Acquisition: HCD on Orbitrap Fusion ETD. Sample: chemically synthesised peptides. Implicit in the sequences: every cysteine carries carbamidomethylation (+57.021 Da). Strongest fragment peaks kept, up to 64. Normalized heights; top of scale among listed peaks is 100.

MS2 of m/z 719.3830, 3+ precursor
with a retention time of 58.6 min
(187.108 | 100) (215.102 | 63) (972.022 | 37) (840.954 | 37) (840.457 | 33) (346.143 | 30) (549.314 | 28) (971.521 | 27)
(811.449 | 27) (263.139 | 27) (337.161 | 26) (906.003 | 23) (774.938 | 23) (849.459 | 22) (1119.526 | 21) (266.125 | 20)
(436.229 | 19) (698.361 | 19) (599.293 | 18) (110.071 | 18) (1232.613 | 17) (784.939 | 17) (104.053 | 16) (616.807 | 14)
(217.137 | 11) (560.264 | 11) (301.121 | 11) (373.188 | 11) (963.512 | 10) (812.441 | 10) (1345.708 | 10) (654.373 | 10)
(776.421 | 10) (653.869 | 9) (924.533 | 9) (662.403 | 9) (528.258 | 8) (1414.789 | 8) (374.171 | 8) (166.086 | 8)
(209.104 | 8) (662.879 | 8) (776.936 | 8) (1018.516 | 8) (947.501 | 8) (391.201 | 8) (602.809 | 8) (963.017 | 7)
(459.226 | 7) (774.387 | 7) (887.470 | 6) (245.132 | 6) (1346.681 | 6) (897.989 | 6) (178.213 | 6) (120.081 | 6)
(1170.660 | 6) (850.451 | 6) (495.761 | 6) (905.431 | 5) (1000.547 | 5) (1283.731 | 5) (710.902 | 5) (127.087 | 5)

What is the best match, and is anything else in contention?
DVMLENFRNLLLVAHQPF [0.99]

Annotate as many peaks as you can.
104.053 = imm(M), 110.071 = imm(H), 120.081 = imm(F), 166.086 = y1, 187.108 = a2, 209.104 = int. AH, 215.102 = b2, 245.132 = y2-H2O, 263.139 = y2, 266.125 = int. HQ, 337.161 = int. AHQ, 346.143 = b3, 373.188 = y3-H2O, 374.171 = y3-NH3, 391.201 = y3, 436.229 = int. VAHQ, 459.226 = b4, 528.258 = y4, 560.264 = b9++, 599.293 = y5, 616.807 = b10++, 698.361 = y6, 776.421 = y13-NH3++, 776.936 = y13-NH3++ 13C, 784.939 = y13++, 811.449 = y7, 812.441 = y7 13C, 840.457 = y14-H2O++, 840.954 = y14-NH3++, 849.459 = y14++, 906.003 = y15++, 924.533 = y8, 947.501 = b16++, 963.017 = y16-NH3++, 963.512 = y16-NH3++ 13C, 971.521 = y16++, 972.022 = y16++ 13C, 1119.526 = b9, 1232.613 = b10

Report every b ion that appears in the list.
b2, b3, b4, b9, b10 and b16.

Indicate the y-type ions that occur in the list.
y1, y2, y3, y4, y5, y6, y7, y8, y13, y14, y15 and y16.